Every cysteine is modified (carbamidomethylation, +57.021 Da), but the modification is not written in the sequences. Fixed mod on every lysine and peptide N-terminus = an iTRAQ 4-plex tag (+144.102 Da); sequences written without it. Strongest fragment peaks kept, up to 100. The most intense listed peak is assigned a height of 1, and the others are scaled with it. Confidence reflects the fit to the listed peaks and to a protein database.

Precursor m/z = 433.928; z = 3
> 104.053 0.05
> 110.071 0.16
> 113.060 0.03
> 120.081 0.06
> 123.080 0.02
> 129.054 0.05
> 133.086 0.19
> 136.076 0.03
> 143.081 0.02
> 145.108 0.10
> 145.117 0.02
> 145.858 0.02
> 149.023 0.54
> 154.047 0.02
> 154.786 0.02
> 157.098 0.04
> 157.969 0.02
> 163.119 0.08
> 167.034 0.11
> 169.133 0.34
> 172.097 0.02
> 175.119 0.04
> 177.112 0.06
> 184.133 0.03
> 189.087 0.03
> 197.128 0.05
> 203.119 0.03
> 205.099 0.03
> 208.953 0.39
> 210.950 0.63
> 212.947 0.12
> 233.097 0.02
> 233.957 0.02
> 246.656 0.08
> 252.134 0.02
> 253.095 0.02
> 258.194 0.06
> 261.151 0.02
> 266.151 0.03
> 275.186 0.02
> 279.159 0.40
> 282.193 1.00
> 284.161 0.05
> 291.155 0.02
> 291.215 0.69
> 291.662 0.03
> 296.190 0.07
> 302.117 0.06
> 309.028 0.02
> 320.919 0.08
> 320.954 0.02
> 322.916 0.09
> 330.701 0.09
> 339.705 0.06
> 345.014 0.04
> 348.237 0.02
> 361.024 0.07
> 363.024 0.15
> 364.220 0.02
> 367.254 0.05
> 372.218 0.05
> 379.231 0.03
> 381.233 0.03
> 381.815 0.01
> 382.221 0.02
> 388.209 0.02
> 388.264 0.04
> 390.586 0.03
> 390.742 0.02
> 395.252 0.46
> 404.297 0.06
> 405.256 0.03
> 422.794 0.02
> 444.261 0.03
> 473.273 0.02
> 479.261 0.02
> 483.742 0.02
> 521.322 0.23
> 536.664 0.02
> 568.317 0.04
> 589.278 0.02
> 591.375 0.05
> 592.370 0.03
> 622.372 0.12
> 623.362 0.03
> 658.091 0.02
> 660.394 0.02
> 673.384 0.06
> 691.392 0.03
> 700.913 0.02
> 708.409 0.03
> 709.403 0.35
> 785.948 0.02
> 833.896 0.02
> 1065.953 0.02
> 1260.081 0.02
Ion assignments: 291.215 y1 +K; 521.322 y3 +MV; 622.372 y4 +T; 709.403 y5 +S; 258.194 b1 +I; 395.252 b2 +H; 246.656 b3++ +P; 591.375 b4 +V; 296.190 b4++; 339.705 b5++ +S; 691.392 y5-H2O; 444.261 y7-H2O++; 660.394 b5-H2O; 330.701 b5-H2O++; 367.254 a2; 266.151 internal PVS-H2O; 284.161 internal PVS; 104.053 imm. M; 110.071 imm. H; 145.108 whole tag
Candidate peptides:
1) IHPVSTMVK: 0.99
Modified residues: only the fixed ones; Chemical formula: C53[13C]6H102N14[15N]2O14S; Matched intensity: 32%; Backbone bonds with an ion: 7 of 8; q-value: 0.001; Organism: Homo sapiens; Order not fixed by the main ion series: M7-V8

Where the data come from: Sample from Homo sapiens. Sample details: strain: HCT116; material: cells; health: colorectal cancer; itraq mix: metastatic clone (116, 117) vs non-metastatic parent clone (114, 115). Protease: trypsin. Mass spectrometer: LTQ Orbitrap Velos.